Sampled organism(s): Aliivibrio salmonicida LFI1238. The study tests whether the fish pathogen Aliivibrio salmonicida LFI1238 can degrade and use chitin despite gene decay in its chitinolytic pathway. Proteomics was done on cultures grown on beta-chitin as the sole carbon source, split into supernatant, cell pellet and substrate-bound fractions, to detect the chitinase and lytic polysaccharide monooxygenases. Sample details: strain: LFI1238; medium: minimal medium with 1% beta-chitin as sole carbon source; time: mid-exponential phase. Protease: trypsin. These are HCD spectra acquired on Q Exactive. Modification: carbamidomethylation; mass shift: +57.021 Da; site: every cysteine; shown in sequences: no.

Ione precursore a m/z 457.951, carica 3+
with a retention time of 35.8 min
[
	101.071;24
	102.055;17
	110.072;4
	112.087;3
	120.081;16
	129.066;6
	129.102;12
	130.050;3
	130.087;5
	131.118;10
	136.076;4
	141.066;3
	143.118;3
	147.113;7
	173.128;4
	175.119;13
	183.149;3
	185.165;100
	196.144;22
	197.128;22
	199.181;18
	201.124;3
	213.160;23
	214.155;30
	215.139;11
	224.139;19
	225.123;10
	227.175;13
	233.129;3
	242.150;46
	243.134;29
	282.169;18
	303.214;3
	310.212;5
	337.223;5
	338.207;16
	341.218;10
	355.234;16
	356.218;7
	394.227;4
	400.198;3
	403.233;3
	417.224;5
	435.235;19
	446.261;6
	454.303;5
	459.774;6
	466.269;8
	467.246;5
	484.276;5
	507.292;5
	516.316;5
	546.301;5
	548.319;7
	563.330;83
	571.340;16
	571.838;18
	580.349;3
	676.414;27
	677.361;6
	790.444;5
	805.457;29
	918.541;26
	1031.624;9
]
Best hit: VLQLLELPYRK (very high, 99%)
Mods: none | Calculated monoisotopic mass: 1370.8286 Da | Bond coverage: 8 of 10 | Taxon: Aliivibrio salmonicida
Identified fragments:
185.165 a2
563.330 y4
242.150 int. LQ
214.155 int. LQ-CO
805.457 y6
243.134 int. LE
676.414 y5
918.541 y7
101.071 immonium Q
213.160 b2
199.181 int. LL-CO
282.169 y4^2
571.838 y9-H2O^2 iso1
102.055 immonium E
338.207 int. LLE-H2O
355.234 int. LQL
571.340 y9-H2O^2
227.175 int. LL
129.102 y1-H2O
215.139 int. LE-CO
225.123 int. LE-H2O
341.218 b3
1031.624 y8
356.218 int. LLE
147.113 y1
459.774 y7^2
516.316 y8^2
546.301 y4-NH3
454.303 b4
417.224 int. PYR
484.276 int. QLLE
130.087 y1-NH3
136.076 immonium Y
394.227 y6-H2O^2
303.214 y2
580.349 y9^2
403.233 y6^2
112.087 immonium R-NH3